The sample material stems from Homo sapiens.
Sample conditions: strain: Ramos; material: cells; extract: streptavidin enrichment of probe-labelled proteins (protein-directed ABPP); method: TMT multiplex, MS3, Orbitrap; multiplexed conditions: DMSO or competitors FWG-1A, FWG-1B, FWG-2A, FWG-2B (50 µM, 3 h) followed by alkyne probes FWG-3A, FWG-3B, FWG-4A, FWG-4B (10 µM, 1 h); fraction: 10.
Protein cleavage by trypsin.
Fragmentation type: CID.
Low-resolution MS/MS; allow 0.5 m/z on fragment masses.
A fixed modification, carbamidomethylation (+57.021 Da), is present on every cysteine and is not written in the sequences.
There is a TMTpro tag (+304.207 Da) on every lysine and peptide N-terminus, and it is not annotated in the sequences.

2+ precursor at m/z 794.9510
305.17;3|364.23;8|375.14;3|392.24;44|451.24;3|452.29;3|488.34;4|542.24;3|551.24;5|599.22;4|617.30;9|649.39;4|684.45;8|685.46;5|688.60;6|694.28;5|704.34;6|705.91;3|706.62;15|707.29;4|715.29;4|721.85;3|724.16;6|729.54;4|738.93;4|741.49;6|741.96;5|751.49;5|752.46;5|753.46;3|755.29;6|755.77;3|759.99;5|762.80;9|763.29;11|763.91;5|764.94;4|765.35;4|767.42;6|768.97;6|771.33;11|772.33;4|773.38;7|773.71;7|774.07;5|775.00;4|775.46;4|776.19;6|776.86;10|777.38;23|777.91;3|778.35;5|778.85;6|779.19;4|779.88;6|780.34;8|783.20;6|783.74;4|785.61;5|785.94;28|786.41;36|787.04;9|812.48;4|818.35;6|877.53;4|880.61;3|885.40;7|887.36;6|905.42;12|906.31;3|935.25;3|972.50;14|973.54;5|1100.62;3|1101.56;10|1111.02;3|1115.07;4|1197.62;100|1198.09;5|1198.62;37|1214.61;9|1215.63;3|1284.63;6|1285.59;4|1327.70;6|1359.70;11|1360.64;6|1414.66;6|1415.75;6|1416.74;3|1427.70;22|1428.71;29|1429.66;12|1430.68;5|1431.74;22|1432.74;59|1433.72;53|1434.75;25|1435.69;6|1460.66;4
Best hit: SPQSNSPVLLSR, probability 99%
Modified residues: only the fixed ones
Chemical formula: C62[13C]7H118N18[15N]2O22
Theoretical neutral mass: 1587.8905 Da
Share of listed intensity explained: 33%
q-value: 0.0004
Protein's organism: Homo sapiens
Identified fragments: 364.23 [a1]; 375.14 [y3]; 392.24 [b1]; 488.34 [y4]; 617.30 [b3]; 684.45 [y6]; 704.34 [b4]; 771.33 [y7]; 772.33 [y7 M+1]; 785.94 [precursor-H2O++]; 818.35 [b5]; 885.40 [y8]; 887.36 [b6-H2O]; 905.42 [b6]; 906.31 [b6 M+1]; 972.50 [y9]; 973.54 [y9 M+1]; 1100.62 [y10]; 1101.56 [b8]; 1197.62 [y11]; 1214.61 [b9]; 1215.63 [b9 M+1]; 1327.70 [b10]; 1414.66 [b11]; 1415.75 [b11 M+1]